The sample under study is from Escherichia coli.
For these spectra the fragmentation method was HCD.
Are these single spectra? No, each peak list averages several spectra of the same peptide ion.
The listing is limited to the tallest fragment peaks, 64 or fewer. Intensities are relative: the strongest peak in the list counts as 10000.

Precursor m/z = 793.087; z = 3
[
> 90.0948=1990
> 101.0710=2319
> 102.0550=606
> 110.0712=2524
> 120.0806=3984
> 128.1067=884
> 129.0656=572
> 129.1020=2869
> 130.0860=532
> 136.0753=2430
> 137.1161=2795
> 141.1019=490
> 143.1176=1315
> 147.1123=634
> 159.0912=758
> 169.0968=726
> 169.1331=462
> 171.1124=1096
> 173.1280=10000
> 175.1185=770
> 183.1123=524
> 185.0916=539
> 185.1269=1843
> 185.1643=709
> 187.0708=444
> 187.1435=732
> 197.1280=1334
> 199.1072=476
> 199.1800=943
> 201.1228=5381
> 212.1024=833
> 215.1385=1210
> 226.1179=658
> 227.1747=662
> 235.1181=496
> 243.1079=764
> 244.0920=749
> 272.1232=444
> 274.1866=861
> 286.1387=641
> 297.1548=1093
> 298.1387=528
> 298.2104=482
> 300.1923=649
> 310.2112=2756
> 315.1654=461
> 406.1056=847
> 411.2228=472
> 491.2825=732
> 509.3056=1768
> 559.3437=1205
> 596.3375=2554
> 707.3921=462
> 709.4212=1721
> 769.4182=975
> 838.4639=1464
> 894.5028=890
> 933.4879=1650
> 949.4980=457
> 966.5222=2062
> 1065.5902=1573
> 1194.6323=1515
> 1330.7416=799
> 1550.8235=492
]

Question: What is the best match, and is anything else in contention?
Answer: TVVADGVGQGYK(+8)EVQEISPNLR(+10)
Conf.: confident
Other possibilities: nothing close

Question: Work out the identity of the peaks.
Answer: 185.13 y1, 298.21 y2, 509.31 y4, 596.34 y5, 709.42 y6, 838.46 y7, 966.52 y8, 1065.59 y9, 1194.63 y10, 1330.74 y11, 1550.82 y13, 201.12 b2, 300.19 b3, 411.22 y7-NH3 2+, 949.50 y8-NH3, 183.11 b2-H2O, 173.13 a2, 143.12 int. VA-CO, 171.11 int. VA, 185.09 int. SP, 187.07 int. AD, 212.10 int. PN, 243.11 int. GQG, 244.09 int. ADG, 272.12 int. DGV, 286.14 int. VAD, 101.07 immonium Q, 102.06 immonium E, 136.08 immonium Y

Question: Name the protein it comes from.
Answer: UPF0325 protein YaeH (yaeH, P62768), residues 56 to 77.

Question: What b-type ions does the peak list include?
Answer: b2 and b3.